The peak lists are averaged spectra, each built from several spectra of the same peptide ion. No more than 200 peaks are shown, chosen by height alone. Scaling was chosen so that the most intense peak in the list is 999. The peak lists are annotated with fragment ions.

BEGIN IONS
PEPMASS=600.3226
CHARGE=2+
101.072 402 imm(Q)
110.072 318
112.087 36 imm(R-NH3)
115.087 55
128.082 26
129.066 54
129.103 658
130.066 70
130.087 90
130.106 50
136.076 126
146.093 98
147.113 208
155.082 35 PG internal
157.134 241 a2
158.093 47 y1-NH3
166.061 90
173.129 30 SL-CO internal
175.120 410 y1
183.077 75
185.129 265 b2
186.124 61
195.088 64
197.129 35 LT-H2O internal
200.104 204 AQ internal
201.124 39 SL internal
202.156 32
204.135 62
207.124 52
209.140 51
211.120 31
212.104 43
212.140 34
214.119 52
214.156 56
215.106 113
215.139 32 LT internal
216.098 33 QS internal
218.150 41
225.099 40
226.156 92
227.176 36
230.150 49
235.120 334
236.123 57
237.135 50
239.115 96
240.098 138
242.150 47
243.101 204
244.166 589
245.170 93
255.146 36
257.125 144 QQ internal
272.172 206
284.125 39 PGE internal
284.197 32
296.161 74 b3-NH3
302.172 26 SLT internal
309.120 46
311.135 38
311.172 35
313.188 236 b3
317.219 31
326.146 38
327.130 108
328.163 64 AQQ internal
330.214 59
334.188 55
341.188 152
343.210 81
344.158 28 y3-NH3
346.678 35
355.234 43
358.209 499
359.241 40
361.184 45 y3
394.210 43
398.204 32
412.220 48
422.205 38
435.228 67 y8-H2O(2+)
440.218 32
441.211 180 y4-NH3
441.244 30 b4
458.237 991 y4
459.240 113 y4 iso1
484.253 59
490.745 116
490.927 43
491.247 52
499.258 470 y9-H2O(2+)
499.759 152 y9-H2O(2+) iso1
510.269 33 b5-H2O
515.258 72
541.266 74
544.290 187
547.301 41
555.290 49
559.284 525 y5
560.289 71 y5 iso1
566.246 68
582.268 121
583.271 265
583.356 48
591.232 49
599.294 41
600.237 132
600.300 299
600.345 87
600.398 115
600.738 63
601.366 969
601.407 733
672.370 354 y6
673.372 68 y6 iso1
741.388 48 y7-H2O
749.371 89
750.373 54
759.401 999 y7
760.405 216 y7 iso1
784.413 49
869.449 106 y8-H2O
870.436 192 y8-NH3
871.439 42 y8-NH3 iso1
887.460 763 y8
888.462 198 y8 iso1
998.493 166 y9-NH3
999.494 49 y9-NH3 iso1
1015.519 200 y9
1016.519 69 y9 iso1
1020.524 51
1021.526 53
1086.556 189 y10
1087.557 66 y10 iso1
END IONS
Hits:
1) IAQQSLTPGER, firm
PTMs: none; Calculated mass: 1198.6306 Da; Matched intensity: 47%; Bonds covered: 9 of 10; Order taken from the database: G9-E10

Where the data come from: Sample source (organism): Escherichia coli. Precursors were fragmented using HCD.